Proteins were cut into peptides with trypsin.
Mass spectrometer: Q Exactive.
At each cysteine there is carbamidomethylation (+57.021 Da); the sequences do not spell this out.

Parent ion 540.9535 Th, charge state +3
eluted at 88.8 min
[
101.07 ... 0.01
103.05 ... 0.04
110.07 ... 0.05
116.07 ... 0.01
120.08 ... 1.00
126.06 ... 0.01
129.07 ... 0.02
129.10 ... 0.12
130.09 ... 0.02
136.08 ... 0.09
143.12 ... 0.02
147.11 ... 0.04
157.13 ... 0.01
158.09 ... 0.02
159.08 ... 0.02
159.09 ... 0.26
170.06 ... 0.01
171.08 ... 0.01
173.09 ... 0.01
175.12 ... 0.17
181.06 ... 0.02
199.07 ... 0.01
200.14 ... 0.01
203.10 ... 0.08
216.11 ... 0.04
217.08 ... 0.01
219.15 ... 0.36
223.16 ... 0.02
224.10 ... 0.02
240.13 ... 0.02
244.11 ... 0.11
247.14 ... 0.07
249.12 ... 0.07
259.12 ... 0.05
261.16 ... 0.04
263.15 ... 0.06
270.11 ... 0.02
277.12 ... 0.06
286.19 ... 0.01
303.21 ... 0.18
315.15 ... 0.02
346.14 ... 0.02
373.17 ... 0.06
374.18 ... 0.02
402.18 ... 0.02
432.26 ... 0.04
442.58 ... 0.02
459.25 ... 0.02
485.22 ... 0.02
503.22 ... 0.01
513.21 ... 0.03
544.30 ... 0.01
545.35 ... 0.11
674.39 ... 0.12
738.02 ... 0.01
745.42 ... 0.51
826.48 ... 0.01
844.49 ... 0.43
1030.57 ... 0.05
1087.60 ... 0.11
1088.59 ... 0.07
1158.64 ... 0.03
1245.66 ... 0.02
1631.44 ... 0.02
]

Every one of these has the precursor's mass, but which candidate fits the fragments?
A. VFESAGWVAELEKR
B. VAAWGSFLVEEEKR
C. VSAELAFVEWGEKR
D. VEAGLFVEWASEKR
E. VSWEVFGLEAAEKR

It is A, VFESAGWVAELEKR. b and y ions matched: 13 for A, 3 for B, 3 for C, 3 for D and 3 for E.

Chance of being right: 0.99
Peak identities:
internal AG-CO	101.07
immonium F	120.08
internal AG	129.07
y1-NH3	158.09
internal SA	159.08
immonium W	159.09
y1	175.12
internal ES-H2O	199.07
internal GW-CO	216.11
internal ES	217.08
a2	219.15
internal GW	244.11
b2	247.14
internal FE-CO	249.12
internal FE	277.12
y2-NH3	286.19
y2	303.21
internal AGW	315.15
internal SAGW	402.18
y3	432.26
y9^2	544.30
y4	545.35
y5	674.39
y6	745.42
y7-H2O	826.48
y7	844.49
y8	1030.57
y9	1087.60
y10	1158.64
y11	1245.66